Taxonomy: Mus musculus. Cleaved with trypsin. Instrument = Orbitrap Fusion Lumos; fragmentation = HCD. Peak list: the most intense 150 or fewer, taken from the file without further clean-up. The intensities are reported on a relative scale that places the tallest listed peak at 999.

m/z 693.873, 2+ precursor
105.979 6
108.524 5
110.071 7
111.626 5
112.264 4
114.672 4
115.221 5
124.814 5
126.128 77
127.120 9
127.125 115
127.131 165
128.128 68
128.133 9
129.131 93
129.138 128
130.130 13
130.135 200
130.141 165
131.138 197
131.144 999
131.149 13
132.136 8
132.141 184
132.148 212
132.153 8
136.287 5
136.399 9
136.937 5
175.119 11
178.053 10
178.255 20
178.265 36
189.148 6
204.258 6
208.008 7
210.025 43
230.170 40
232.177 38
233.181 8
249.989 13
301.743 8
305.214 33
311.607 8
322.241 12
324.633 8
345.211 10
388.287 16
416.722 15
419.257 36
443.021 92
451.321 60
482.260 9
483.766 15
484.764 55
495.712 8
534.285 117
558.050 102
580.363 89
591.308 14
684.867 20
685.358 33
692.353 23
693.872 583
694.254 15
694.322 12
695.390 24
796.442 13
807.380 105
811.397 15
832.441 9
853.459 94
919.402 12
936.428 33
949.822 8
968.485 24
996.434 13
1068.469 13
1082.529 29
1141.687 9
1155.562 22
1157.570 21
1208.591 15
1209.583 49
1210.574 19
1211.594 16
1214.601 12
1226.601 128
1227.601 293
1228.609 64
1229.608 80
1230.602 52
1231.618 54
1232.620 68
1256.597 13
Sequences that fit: {"(tmtpro)-NDGTDEK(tmtpro)": "probable, 95%"}
Monoisotopic mass: 1385.7284 Da
Matched intensity: 69%
Cleavages seen: 5 of 6
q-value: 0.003
Protein's organism: Mus musculus
Precursor neutral mass: 1385.731 Da
Fragment annotation: y1 at 451.321, y2 at 580.363, y4 at 796.442, y5 at 853.459, y6 at 968.485, b1 at 419.257, b2 at 534.285, b3 at 591.308, b5 at 807.380, b6 at 936.428, b6-NH3 at 919.402, precursor-H2O 2+ at 684.867, precursor-NH3 2+ at 685.358, precursor 2+ at 693.872, tag ion at 305.214, reporter at 126.128, reporter at 127.120, reporter at 127.125, reporter at 127.131, reporter at 128.128, reporter at 128.133, reporter at 129.131, reporter at 129.138, reporter at 130.130, reporter at 130.135, reporter at 130.141, reporter at 131.138, reporter at 131.144, reporter at 131.149, reporter at 132.136, reporter at 132.141, reporter at 132.148, reporter at 132.153